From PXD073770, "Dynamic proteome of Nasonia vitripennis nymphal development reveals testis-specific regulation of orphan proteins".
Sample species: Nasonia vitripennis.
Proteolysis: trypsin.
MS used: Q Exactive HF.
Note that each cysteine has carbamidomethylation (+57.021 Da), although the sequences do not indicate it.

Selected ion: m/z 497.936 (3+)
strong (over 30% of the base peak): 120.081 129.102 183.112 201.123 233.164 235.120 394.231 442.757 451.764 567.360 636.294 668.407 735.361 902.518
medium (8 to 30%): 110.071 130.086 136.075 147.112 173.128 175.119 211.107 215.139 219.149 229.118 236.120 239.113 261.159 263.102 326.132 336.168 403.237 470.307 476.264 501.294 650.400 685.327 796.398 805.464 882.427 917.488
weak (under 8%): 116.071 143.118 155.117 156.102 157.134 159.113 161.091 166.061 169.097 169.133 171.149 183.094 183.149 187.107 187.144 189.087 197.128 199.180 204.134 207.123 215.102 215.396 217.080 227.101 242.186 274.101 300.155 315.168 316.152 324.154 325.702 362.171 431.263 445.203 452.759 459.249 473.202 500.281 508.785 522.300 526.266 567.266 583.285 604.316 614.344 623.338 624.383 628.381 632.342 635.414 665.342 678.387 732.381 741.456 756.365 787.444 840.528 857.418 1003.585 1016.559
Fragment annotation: 175.12 -> y1, 470.31 -> y4, 567.36 -> y5, 668.41 -> y6, 805.46 -> y7, 403.24 -> y7^2, 902.52 -> y8, 451.76 -> y8^2, 501.29 -> y9^2, 632.34 -> y11^2, 229.12 -> b2, 650.40 -> y6-18, 325.70 -> y6-18^2, 394.23 -> y7-18^2, 442.76 -> y8-18^2, 623.34 -> y11-18^2, 211.11 -> b2-18, 326.13 -> b3-18, 473.20 -> b4-18, 201.12 -> a2, 316.15 -> a3, 169.13 -> internal VP-28, 187.11 -> internal VD-28, 197.13 -> internal VP, 207.12 -> internal PH-28, 215.10 -> internal VD, 235.12 -> internal PH, 239.11 -> internal HT, 263.10 -> internal DF, 336.17 -> internal PHT, 362.17 -> internal VDF, 110.07 -> H immonium, 120.08 -> F immonium
Potential peptides:
1. EVDFVPHTPPVVR: confident
Monoisotopic mass: 1490.7882 Da
Matched intensity: 55%
Backbone bonds with an ion: 8 of 12
Neutral mass: 1490.786 Da